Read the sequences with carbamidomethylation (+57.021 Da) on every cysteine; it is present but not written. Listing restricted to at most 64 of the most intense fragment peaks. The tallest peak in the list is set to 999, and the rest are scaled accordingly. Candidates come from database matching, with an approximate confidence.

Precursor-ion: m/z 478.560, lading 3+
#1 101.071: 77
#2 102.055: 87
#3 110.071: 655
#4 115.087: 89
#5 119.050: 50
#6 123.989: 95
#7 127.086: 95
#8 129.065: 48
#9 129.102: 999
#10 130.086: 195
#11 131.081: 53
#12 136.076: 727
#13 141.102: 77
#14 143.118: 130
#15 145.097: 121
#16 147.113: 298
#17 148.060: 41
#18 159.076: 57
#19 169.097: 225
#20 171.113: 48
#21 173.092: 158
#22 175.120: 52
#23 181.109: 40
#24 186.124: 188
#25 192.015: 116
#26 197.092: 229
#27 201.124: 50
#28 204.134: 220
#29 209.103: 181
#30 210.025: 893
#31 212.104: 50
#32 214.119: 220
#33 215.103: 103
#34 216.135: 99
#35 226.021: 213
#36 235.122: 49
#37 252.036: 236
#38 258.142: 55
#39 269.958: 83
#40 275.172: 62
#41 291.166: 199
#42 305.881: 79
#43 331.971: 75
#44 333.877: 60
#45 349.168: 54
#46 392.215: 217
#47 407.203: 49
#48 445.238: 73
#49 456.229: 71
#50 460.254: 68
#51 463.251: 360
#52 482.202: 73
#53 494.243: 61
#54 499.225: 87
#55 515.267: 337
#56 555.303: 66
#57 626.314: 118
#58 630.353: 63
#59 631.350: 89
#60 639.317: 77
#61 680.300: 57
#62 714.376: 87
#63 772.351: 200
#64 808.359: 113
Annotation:
101.07 imm. Q
110.07 imm. H
129.10 y1-H2O
130.09 y1-NH3
136.08 imm. Y
147.11 y1
171.11 a2
186.12 y2-H2O
204.13 y2
291.17 y3
392.22 y4
407.20 b4
445.24 y5-H2O
463.25 y5
626.31 y6
680.30 b7
808.36 b8
Shortlist: {"TPHASADQYATSGK": "99%"}
Elemental formula: C60H92N18O23 | Backbone bonds with an ion: 8 of 13 | Measured neutral mass: 1432.658 Da | Stretches of unproven order: T1-A4, S5-D7

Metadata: Protease for the digest: trypsin. The instrument was Orbitrap Fusion. Peaks come from MaxQuant's processed lists, in which most multiply charged fragments are given as 1+.